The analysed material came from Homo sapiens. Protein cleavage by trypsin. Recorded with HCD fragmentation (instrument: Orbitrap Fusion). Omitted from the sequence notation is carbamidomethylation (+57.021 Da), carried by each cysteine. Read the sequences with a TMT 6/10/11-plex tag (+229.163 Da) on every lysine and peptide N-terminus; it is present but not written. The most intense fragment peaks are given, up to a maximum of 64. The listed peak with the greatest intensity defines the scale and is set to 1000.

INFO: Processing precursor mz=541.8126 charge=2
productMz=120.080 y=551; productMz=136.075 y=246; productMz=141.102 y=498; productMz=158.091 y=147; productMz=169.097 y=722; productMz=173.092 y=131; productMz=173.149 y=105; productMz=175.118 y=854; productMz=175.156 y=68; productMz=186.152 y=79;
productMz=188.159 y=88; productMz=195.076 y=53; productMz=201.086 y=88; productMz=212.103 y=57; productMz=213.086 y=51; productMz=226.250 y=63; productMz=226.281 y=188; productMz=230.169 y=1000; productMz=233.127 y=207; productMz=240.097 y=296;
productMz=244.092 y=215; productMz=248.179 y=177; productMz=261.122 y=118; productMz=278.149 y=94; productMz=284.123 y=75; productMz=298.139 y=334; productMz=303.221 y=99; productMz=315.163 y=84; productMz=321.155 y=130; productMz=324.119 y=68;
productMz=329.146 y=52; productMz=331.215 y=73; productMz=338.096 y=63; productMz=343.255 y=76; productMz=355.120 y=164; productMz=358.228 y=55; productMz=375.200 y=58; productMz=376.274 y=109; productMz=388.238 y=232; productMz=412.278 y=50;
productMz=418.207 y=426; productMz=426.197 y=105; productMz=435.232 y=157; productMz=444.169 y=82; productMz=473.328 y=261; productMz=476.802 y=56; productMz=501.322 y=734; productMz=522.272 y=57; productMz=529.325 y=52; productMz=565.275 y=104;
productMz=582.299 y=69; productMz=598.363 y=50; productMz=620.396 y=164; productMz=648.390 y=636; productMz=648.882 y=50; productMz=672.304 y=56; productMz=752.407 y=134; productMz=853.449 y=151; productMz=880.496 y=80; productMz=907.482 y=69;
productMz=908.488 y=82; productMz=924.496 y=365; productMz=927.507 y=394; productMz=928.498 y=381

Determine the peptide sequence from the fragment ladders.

Precursor: m/z 541.8126; charge: 2+; neutral mass: 1081.611 Da.

y ladder, starting at 19.018 for water plus a proton, read from the C-terminus:
y1 175.118: +156.100 = R
y3 435.232: +260.114 = possibly L/I + M(+15.99), or P + Y
y4 582.299: +147.067 = F
y6 752.407: +170.108 = possibly A + V, or G + L/I
Step from the last y ion to MH+: 330.21 = T with the terminal +229.16

b series, N-terminal end first, starting from the mass of a proton (1.007):
b1 331.215: +330.208 = T with the terminal +229.16
b2 388.238: +57.023 = G
b3 501.322: +113.084 = L/I
b4 648.390: +147.068 = F
Delta (MH+ - H2O - last b): 416.22 = a gap that this step does not resolve

Result: TGLF[260.114]R, incomplete where a mass is shown. Each L may be isoleucine.

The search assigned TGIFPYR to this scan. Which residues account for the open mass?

260.114: PY, 260.116 by calculation
The peptide's calculated mass is 1081.612 Da.

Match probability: 95%
Fragment annotation: 120.08: imm. F, 136.08: imm. Y, 158.09: y1-NH3, 175.12: y1, 230.17: cleaved tag, 303.22: a1, 321.16: y2-NH3, 331.22: b1, 388.24: b2, 418.21: y3-NH3, 435.23: y3, 473.33: a3, 501.32: b3, 565.28: y4-NH3, 582.30: y4, 620.40: a4, 648.39: b4, 752.41: y6